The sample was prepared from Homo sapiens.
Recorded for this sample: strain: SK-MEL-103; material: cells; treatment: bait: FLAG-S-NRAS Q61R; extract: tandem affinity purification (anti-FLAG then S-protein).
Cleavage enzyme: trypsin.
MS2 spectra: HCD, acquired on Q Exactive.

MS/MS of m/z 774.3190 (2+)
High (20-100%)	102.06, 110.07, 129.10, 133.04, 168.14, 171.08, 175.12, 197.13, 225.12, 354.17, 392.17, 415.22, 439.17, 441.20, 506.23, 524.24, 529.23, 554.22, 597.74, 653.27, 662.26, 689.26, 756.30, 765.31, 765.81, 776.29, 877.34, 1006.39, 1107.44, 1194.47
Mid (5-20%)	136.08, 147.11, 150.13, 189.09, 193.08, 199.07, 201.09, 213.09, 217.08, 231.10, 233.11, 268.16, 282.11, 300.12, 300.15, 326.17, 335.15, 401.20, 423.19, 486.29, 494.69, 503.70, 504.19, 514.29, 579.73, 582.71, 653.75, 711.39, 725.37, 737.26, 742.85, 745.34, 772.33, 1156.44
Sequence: [Gln->pyro-Glu]-QIESTETSC[Carbamidomethyl]HGC[Carbamidomethyl]R
Conf.: secure
PTMs: cyclisation to pyroglutamate on the N-terminus, carbamidomethylation on C9 and carbamidomethylation on C12
Formula: C59H94N20O25S2
Precursor error: +6.1 ppm
Source protein: E3 ubiquitin-protein ligase RNF114 (RNF114, Q9Y508)
Protein's organism: Homo sapiens
Measured neutral mass: 1546.623 Da
Residues the ladder does not order: Q1-I2
Peaks accounted for:
- y7, 877.34
- y3, 392.17
- y6, 776.29
- b3, 354.17
- y8, 1006.39
- y10²⁺, 597.74
- y4, 529.23
- b2, 225.12
- immonium E, 102.06
- a2, 197.13
- precursor-NH3²⁺, 765.81
- precursor-H2O²⁺, 765.31
- y9²⁺, 554.22
- y5, 689.26
- y1, 175.12
- b5-H2O, 524.24
- y9, 1107.44
- y10, 1194.47
- int. ST-H2O, 171.08
- immonium C(cam), 133.04
- y11²⁺, 662.26
- y7²⁺, 439.17
- b4, 441.20
- immonium H, 110.07
- y8²⁺, 503.70
- y8-H2O²⁺, 494.69
- b4-H2O, 423.19
- int. ST, 189.09
- y2, 335.15
- int. ES-H2O, 199.07
- int. TE-H2O, 213.09
- int. TE, 231.10
- int. ES, 217.08
- y11-NH3²⁺, 653.75
- a3, 326.17